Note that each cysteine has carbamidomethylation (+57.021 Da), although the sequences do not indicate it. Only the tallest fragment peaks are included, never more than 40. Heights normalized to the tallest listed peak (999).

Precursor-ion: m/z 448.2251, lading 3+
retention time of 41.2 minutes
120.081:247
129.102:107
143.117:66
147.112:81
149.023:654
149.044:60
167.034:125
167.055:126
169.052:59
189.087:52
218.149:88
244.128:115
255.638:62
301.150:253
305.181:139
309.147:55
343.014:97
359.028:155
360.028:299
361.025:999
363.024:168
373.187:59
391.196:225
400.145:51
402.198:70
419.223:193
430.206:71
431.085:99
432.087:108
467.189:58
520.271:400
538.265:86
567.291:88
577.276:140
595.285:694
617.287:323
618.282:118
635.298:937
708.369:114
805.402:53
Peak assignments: {"147.112": "y_1", "218.149": "y_2", "305.181": "y_3", "419.223": "y_4", "520.271": "y_5", "635.298": "y_6", "805.402": "y_8", "244.128": "b_2", "391.196": "b_3", "538.265": "b_4", "595.285": "b_5", "708.369": "b_6", "129.102": "y_1-H2O", "402.198": "y_4-NH3", "617.287": "y_6-H2O", "309.147": "y_6-H2O(2+)", "373.187": "b_3-H2O", "577.276": "b_5-H2O", "567.291": "a_5", "467.189": "int. DFFG", "120.081": "immonium F"}
Suggested sequence: KDFFGLDTNSAK - very high, 99%
PTMs: none
Calculated monoisotopic mass: 1341.6565 Da
Matched intensity: 54%
Bonds covered: 10 of 11
From protein: FMR1-interacting protein NUFIP1 (NUFIP1, Q9UHK0)
Species: Homo sapiens
Precursor neutral mass: 1341.653 Da

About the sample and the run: The sample under study is from Homo sapiens. The proteins were cleaved with trypsin. Fragmentation = HCD.